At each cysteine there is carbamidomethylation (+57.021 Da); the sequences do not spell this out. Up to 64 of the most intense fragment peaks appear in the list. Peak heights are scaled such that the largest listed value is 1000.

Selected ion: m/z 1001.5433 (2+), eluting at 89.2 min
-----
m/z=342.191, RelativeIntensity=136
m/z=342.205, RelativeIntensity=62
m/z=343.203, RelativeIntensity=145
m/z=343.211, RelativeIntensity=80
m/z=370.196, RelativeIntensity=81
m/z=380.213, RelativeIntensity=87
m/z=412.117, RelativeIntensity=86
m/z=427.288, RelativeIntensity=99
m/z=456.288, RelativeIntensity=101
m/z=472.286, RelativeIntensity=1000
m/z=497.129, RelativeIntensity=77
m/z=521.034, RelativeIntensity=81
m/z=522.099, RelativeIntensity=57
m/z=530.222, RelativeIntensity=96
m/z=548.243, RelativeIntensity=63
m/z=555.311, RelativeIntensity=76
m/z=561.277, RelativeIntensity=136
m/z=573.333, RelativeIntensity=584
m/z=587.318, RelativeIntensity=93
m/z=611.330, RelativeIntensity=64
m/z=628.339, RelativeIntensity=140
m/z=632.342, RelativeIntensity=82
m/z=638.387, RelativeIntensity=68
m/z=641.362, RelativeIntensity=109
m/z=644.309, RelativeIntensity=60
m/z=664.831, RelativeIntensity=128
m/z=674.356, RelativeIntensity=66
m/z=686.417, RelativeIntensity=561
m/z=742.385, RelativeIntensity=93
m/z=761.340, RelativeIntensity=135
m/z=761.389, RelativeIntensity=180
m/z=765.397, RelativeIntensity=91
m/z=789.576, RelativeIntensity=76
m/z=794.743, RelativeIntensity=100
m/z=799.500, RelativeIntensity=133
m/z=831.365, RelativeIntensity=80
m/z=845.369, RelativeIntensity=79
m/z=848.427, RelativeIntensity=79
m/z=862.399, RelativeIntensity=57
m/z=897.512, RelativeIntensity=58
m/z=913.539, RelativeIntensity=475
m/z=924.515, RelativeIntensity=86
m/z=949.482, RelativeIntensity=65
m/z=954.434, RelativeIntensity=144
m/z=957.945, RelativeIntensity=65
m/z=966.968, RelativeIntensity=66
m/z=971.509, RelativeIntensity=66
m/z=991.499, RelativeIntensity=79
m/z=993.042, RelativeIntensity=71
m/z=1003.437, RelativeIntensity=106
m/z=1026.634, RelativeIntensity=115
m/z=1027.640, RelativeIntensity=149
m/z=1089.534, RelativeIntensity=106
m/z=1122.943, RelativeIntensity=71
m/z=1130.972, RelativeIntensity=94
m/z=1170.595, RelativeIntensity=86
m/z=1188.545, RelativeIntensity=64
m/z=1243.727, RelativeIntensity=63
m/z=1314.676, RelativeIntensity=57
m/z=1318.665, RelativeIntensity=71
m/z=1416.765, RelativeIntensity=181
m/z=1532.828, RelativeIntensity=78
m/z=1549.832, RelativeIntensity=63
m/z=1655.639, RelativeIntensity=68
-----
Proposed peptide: LVELMSSSELNILTPSLR 90%
Formula: C87H152N22O29S | Precursor mass error: -4.8 ppm | Bonds covered: 8 of 17 | Source protein: Importin subunit alpha-8 (KPNA7, C1JZ66) | Protein's organism: Bos taurus | Residues whose order the peaks leave open: L1-E3, L4-M5, S6-E9, P15-R18
Explained peaks: 472.29: y4 | 573.33: y5 | 686.42: y6 | 799.50: y7 | 913.54: y8 | 1026.63: y9 | 1416.77: y13 | 342.21: b3 | 765.40: y14-H2O++ | 742.39: b7-H2O

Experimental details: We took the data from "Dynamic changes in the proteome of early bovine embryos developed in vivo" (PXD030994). The sample originates from Bos taurus. Sample details: strain: Holstein (donor dams); material: pooled embryos; setting: developed in vivo; time: 8-12 cell stage. For digestion, trypsin was used. Instrument = timsTOF Pro.